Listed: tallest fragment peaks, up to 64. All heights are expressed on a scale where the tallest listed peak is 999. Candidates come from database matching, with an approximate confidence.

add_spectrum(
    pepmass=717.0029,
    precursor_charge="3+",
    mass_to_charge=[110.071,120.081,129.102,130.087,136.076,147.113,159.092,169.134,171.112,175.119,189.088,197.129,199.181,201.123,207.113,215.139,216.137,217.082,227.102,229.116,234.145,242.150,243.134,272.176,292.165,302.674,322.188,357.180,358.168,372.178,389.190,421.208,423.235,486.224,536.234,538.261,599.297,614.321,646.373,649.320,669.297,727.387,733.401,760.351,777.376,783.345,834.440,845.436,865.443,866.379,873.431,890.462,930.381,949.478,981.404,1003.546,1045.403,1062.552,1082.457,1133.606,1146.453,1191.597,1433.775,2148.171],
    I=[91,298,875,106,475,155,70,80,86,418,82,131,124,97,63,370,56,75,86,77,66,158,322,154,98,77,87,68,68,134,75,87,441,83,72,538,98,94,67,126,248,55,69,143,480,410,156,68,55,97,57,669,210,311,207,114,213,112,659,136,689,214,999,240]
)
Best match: YKEDLQLITDM(+15.99)NMDTFR (confidence 99%)
Molecular formula: C92H145N23O32S2
Bonds covered: 15 of 16
Source protein: Beta-glucosidase (LOC100822045, I1I8G4)
Measured neutral mass: 2147.987 Da
Residues whose order the peaks leave open: Y1-K2
Explained peaks: 175.12 y1 +R | 322.19 y2 +F | 423.24 y3 +T | 538.26 y4 +D | 669.30 y5 +M | 783.35 y6 +N | 930.38 y7 +M(+15.99) | 1045.40 y8 +D | 1146.45 y9 +T | 292.17 b2 +YK | 421.21 b3 +E | 536.23 b4 +D | 649.32 b5 +L | 777.38 b6 +Q | 389.19 b6(2+) | 890.46 b7 +L | 1003.55 b8 +I | 866.38 y7-CH4SO | 981.40 y8-CH4SO | 1082.46 y9-CH4SO | 760.35 b6-NH3 | 873.43 b7-NH3 | 189.09 int(TD-CO) | 197.13 int(IT-H2O) | 201.12 int(DL-CO) | 215.14 int(IT) | 217.08 int(TD) | 229.12 int(DL) | 242.15 int(LQ) | 357.18 int(DLQ) | 120.08 imm. F | 136.08 imm. Y

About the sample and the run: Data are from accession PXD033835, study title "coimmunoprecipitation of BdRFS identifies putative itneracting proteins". This sample is of Brachypodium distachyon origin. Recorded for this sample: material: leaf; health: healthy; extract: co-immunoprecipitation eluate, in-gel trypsin digest. Peptides were produced with trypsin as the protease. Instrument used: Q Exactive HF. Processing: isotope clusters collapsed and converted to charge 1; other peaks left as measured.